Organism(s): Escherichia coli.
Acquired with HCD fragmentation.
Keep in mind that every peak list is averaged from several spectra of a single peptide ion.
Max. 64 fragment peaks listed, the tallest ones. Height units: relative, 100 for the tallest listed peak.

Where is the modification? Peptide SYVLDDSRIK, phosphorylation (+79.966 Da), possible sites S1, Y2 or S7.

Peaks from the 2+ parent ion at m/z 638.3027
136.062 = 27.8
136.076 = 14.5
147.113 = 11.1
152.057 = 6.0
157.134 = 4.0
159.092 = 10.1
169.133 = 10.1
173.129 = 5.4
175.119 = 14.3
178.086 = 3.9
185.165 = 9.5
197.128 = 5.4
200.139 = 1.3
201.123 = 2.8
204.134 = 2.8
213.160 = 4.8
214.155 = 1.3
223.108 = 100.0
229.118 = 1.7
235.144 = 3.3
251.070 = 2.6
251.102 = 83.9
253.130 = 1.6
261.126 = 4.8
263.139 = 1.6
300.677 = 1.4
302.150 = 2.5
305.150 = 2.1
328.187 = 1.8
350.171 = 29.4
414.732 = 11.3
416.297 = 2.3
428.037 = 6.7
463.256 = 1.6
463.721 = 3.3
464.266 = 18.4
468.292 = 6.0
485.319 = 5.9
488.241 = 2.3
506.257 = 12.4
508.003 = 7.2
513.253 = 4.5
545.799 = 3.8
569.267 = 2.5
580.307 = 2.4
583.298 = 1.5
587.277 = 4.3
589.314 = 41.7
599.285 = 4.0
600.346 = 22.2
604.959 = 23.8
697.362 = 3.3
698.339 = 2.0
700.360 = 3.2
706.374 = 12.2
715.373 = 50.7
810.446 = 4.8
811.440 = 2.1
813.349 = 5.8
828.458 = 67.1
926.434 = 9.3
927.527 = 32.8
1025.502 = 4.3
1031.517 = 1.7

Evidence: b2+ at 251.102, b3+ at 350.171 and y7+ at 926.434. Fits S7. Does not fit Y2. The ions b2+ at 251.102, b3+ at 350.171 and y7+ at 926.434 fit S7 and not S1. The modification is placed on S7, which gives SYVLDDS(ph)RIK.

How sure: 99%
Identified fragments:
Imm-Y 136.076
y1+ 147.113
internal VL-CO 185.165
internal LD-CO 201.123
internal VL 213.160
a2+ 223.108
internal LD 229.118
internal YV-CO 235.144
b2+ 251.102
internal YV 263.139
y5-H3PO4++ 300.677
internal VLD 328.187
b3+ 350.171
y7-H3PO4++ 414.732
y3+ 416.297
b4+ 463.256
y7++ 463.721
y8-H3PO4++ 464.266
y4-H3PO4+ 485.319
y8++ 513.253
y9-H3PO4++ 545.799
y4+ 583.298
p-H3PO4++ 589.314
y5-H3PO4+ 600.346
y6-H3PO4+ 715.373
y6+ 813.349
y7-H3PO4+ 828.458
y7+ 926.434
y8-H3PO4+ 927.527
y8+ 1025.502
b9-H3PO4+ 1031.517